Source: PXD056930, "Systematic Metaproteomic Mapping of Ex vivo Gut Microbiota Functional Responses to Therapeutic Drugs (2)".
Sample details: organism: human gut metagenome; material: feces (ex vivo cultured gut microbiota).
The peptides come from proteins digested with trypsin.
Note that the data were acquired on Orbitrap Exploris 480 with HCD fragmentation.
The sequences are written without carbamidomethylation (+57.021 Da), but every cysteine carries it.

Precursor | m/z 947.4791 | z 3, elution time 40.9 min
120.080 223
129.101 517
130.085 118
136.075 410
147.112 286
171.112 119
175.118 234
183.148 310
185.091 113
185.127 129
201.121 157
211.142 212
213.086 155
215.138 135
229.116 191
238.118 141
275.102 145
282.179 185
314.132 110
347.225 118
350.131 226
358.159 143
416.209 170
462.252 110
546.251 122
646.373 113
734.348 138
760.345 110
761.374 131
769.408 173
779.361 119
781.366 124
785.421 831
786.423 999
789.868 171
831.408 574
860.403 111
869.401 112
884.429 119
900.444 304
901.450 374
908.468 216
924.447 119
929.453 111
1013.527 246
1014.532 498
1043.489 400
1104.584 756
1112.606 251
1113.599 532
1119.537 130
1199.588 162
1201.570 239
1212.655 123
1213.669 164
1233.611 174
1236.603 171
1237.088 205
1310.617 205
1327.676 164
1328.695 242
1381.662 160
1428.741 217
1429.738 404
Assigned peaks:
| m/z | ion |
|---|---|
| 147.112 | y1 +K |
| 347.225 | y3 +TV |
| 462.252 | y4 +D |
| 646.373 | y6 +AI |
| 908.468 | y8 +FD |
| 1104.584 | y10 +PV |
| 1233.611 | y11 +E |
| 1119.537 | y19^2 |
| 1236.603 | y21^2 +AY |
| 129.101 | y1-H2O |
| 130.085 | y1-NH3 |
| 238.118 | b3-H2O |
| 120.080 | immonium F |
| 136.075 | immonium Y |
Peptide matches:
1. GTPLAYNKDFQEDKEPVFDAIDTVK [0.90]
Modifications: none; Elemental formula: C128H194N30O43; Theoretical neutral mass: 2839.3916 Da; Error: +8.4 ppm; Intensity explained: 23%; Neutral mass: 2839.415 Da; Order not fixed by the main ion series: G1-L4, A5-Y6, N7-K14, P16-V17, F18-D19, A20-I21, T23-V24